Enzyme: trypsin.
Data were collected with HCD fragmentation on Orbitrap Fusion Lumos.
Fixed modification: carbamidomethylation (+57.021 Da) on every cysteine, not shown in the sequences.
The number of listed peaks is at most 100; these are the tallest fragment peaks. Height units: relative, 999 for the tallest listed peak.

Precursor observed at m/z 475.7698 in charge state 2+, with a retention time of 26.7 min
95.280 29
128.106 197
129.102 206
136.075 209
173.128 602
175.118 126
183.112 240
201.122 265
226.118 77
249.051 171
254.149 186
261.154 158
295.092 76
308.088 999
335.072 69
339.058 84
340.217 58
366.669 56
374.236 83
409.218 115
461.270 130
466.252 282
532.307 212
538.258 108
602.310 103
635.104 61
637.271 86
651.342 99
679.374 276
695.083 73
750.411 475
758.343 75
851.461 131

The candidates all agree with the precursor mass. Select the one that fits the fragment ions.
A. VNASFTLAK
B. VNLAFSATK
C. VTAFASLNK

Best fit: C
Looking at matched b and y ions, we get 1 for A, 1 for B and 8 for C.

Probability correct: 99%
Assignments:
y2	261.154
y3	374.236
y4	461.270
y5	532.307
y6	679.374
y7	750.411
y8	851.461
b2	201.122
y1-18	129.102
b2-18	183.112
b3-18	254.149
a2	173.128